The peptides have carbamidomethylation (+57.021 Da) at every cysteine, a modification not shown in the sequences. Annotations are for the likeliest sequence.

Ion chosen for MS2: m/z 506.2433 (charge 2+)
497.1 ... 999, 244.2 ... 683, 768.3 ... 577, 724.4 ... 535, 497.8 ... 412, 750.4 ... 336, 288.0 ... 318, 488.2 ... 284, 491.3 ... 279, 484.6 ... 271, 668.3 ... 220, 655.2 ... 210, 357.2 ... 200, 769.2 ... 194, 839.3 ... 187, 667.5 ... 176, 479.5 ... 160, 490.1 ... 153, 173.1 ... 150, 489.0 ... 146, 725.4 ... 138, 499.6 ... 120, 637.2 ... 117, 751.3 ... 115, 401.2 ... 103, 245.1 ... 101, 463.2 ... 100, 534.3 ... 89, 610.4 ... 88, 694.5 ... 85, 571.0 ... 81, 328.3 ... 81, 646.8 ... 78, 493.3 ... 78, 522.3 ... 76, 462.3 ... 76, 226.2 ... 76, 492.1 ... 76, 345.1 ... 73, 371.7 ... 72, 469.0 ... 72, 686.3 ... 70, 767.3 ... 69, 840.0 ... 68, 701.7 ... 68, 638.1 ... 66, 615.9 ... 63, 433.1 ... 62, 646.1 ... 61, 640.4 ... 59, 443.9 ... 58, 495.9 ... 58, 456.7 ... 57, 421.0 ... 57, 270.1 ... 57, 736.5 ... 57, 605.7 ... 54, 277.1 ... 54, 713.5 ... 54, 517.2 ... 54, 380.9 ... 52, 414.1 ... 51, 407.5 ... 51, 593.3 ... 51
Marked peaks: 173.1 (b_2) | 226.2 (y_2-H2O) | 244.2 (y_2) | 270.1 (b_3-H2O) | 288.0 (b_3) | 345.1 (b_4) | 357.2 (y_3) | 490.1 (b_5-H2O) | 497.1 (parent-H2O^2+) | 637.2 (b_6-H2O) | 655.2 (b_6) | 667.5 (y_5) | 724.4 (y_6) | 725.4 (y_6 M+1) | 768.3 (b_7) | 769.2 (b_7 M+1) | 839.3 (y_7)
Best match: DGDGYFLPK
Estimated confidence: secure
Formula: C47H66N10O15
Theoretical neutral mass: 1010.4709 Da
Mass error: +1.1 ppm
Intensity explained: 50%
Backbone bonds with an ion: 5 of 8
Protein match: Phenylalanine ammonia-lyase (KP509_14G035200, A0A8T2T734)
Taxon: Ceratopteris richardii
Observed mass: 1010.472 Da
Order taken from the database: D1-G2, Y5-F6, P8-K9

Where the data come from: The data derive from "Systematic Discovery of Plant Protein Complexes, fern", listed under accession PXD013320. Biological source: Ceratopteris richardii. Proteins were proteolysed with trypsin. The data come from Orbitrap Fusion. MS2 resolution: low (0.5 m/z tolerance).